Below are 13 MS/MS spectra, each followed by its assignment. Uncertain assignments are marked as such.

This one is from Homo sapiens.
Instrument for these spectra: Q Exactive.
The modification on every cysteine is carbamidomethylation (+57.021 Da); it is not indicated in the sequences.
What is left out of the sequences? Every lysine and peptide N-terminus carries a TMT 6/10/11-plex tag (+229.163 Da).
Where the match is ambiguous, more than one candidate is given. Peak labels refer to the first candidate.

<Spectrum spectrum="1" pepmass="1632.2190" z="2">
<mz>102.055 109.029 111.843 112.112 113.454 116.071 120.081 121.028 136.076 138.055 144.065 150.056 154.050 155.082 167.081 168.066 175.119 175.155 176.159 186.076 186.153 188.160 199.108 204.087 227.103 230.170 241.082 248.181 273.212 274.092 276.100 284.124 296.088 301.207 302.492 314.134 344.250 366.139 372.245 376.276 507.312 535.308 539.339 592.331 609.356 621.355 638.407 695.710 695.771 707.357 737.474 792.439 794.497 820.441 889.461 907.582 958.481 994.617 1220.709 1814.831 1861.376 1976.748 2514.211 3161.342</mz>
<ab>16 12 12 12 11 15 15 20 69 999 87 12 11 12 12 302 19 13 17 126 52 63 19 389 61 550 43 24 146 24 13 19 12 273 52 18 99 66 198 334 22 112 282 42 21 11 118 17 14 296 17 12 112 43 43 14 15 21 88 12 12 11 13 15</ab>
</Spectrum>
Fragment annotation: 102.055 is immonium E; 136.076 is immonium Y; 199.108 is int EP-CO; 227.103 is int EP; 230.170 is intact tag; 273.212 is a1; 301.207 is b1; 314.134 is int PES; 344.250 is a2; 372.245 is b2; 376.276 is y1; 507.312 is a3; 535.308 is b3; 539.339 is y2; 592.331 is b4; 638.407 is y3; 707.357 is b5; 737.474 is y4; 792.439 is a6; 794.497 is y5; 820.441 is b6; 889.461 is b7-H3PO4; 907.582 is y6; 994.617 is y7; 1220.709 is y9
Candidate peptides:
* AAYGDLS[Phospho]S[Phospho]EEEEENEPESLGVVYK at M+1 90%
* AAYGDLS[Phospho]S[Phospho]EEEEEN[Deamidated]EPESLGVVYK 10%
The extra dalton could be deamidation or an isotope peak.

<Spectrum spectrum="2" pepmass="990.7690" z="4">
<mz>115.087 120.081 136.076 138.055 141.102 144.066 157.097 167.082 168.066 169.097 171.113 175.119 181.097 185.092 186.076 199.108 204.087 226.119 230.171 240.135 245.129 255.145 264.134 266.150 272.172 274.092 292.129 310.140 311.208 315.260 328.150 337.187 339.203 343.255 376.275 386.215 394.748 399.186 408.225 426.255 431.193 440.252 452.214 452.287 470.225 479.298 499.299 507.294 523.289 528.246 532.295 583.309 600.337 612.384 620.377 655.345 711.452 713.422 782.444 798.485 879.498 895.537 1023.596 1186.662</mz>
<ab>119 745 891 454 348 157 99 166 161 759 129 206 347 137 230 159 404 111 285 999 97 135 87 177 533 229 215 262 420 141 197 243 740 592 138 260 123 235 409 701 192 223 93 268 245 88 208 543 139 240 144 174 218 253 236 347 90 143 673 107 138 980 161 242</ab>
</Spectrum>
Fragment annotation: none
Candidate peptides: no peptide assigned

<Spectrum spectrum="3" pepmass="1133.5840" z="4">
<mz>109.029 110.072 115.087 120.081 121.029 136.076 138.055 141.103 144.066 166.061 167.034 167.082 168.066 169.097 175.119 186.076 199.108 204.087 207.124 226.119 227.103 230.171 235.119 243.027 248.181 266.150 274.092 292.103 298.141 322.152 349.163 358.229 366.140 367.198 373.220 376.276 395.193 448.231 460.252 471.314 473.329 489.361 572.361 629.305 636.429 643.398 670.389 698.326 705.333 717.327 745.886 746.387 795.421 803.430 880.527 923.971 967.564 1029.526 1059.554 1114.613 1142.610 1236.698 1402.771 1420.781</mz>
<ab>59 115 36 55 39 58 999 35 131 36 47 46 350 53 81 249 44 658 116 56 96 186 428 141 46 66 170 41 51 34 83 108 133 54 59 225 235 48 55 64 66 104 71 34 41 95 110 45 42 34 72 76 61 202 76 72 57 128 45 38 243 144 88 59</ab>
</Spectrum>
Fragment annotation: none
Candidate peptides: no confident match

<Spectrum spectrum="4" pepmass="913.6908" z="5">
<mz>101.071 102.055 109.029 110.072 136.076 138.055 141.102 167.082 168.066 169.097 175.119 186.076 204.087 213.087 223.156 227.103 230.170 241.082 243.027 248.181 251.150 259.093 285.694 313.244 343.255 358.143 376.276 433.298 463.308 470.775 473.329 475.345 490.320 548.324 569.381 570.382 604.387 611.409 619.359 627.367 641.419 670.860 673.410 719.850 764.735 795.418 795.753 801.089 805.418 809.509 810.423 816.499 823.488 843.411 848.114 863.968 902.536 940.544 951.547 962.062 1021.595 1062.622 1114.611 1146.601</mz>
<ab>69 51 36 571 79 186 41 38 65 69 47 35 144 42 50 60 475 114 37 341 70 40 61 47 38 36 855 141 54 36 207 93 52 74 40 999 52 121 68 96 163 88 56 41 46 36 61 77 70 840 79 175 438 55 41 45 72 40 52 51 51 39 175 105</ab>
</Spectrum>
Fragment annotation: none
Candidate peptides: no peptide assigned

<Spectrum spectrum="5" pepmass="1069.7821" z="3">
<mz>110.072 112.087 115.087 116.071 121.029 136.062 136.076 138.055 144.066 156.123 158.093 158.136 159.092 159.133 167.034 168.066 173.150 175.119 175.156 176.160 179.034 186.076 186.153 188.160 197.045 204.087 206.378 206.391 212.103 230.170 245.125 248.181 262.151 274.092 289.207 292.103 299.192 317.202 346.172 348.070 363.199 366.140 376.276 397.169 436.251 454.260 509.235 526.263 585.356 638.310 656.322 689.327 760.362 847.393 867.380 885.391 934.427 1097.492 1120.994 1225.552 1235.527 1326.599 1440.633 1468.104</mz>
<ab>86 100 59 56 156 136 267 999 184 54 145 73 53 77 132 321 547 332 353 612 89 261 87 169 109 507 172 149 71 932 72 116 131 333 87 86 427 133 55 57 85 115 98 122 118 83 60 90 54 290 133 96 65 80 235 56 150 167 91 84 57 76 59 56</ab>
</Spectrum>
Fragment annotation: none
Candidate peptides: not identified

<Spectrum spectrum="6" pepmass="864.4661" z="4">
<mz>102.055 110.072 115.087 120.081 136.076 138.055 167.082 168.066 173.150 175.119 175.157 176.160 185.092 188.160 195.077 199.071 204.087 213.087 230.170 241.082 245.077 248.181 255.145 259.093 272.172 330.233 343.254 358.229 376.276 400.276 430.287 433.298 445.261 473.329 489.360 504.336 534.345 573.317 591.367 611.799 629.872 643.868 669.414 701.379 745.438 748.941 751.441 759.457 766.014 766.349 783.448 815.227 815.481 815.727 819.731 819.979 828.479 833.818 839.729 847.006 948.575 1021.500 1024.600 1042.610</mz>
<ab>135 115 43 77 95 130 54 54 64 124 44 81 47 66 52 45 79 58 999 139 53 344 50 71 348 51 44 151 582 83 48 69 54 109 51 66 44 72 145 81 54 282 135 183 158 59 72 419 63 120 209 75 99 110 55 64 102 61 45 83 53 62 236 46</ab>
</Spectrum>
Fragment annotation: none
Candidate peptides: unidentified

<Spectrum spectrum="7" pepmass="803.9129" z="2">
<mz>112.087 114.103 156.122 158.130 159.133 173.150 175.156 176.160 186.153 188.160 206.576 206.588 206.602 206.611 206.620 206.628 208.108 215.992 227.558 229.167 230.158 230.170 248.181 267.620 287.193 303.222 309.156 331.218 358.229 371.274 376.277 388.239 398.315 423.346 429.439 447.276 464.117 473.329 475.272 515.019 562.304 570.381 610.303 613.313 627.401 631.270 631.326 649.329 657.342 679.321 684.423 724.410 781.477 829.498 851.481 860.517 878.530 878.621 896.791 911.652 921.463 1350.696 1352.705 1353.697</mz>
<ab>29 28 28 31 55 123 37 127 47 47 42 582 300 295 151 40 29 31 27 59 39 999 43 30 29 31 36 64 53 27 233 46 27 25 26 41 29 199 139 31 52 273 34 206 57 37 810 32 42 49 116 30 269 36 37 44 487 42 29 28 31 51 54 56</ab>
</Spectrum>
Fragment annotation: 230.170 is intact tag; 303.222 is a1; 309.156 is int PPGG; 331.218 is b1; 376.277 is y1; 388.239 is b2; 447.276 is a3; 473.329 is y2; 475.272 is b3; 562.304 is b4; 570.381 is y3; 610.303 is y10^2; 627.401 is y4; 631.326 is b5-H3PO4; 684.423 is y5; 781.477 is y6; 878.530 is y7
Candidate peptides:
* TGSSS[Phospho]PPGGPPK 98%

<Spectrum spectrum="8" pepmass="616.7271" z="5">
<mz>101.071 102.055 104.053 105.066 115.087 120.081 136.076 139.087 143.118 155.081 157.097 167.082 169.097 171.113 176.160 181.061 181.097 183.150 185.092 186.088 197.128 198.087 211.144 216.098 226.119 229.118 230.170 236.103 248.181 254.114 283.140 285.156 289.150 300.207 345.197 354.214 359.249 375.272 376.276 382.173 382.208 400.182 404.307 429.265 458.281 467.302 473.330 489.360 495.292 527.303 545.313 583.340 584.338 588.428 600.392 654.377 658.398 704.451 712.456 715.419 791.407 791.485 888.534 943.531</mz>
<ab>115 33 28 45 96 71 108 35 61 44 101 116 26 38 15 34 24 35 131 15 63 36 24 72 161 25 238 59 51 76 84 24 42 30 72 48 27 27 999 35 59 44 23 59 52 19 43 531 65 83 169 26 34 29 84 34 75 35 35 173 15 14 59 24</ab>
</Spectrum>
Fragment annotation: none
Candidate peptides: unknown

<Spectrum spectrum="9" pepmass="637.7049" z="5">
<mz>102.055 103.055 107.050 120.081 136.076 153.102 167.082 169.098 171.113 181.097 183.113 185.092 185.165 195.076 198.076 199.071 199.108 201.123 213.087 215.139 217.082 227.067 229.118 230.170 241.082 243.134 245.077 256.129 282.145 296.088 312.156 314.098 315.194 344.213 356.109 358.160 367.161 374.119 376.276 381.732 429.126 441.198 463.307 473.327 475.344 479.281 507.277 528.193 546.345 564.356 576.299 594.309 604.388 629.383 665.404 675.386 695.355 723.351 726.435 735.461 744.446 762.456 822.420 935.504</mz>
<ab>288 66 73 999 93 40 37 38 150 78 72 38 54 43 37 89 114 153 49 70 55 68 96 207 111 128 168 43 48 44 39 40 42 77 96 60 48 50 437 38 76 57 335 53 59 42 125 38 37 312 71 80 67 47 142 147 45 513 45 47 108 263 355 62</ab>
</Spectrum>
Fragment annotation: none
Candidate peptides: not identified

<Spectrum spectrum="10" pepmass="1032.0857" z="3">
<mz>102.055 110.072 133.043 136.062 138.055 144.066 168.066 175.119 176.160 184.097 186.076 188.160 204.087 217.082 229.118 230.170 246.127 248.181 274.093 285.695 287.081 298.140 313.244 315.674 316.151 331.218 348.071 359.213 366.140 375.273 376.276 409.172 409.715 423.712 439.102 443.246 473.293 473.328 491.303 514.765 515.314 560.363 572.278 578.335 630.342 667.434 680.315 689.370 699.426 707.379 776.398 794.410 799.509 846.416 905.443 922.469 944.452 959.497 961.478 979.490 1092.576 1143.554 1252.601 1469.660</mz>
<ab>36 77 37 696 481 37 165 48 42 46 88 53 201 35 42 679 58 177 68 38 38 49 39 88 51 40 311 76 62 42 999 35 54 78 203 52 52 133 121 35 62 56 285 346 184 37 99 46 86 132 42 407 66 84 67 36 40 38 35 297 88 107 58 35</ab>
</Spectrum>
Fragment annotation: none
Candidate peptides: no reliable match

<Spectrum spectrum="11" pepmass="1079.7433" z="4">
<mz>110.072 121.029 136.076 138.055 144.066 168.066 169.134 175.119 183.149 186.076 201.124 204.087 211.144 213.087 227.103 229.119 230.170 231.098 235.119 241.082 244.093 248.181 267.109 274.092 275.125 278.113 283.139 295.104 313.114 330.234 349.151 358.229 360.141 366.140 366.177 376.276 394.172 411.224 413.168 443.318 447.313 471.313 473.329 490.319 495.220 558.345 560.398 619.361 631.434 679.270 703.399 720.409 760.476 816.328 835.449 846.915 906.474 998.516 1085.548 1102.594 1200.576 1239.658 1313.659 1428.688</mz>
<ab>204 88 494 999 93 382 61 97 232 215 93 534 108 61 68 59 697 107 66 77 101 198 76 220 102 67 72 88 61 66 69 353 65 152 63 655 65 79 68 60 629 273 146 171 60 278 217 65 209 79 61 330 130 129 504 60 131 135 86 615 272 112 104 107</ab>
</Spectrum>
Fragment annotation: none
Candidate peptides: unidentified

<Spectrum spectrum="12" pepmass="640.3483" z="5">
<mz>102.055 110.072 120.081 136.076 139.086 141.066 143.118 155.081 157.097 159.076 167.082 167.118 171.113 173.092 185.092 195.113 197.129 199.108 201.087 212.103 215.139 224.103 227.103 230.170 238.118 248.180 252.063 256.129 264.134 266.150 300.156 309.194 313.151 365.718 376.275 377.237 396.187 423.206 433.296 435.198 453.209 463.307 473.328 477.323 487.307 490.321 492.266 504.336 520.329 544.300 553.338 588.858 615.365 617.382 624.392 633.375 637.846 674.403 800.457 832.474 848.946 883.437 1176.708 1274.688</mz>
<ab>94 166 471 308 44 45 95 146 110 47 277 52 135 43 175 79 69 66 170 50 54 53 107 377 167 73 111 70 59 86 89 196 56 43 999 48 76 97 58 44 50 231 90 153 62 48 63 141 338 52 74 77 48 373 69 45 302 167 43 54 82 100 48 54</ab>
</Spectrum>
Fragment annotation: none
Candidate peptides: not identified

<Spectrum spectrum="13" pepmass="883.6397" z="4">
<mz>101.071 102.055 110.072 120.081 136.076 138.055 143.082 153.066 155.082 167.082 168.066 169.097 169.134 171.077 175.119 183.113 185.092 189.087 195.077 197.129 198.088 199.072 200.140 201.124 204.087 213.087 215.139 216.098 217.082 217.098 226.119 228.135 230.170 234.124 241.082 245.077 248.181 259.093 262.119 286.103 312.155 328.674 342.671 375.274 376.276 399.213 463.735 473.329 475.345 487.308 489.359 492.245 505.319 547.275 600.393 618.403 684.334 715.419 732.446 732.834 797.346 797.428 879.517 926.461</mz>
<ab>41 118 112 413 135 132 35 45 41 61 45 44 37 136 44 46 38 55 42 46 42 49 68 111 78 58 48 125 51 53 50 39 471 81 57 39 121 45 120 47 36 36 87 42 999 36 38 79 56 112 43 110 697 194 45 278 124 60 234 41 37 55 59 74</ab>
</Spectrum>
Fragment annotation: none
Candidate peptides: unidentified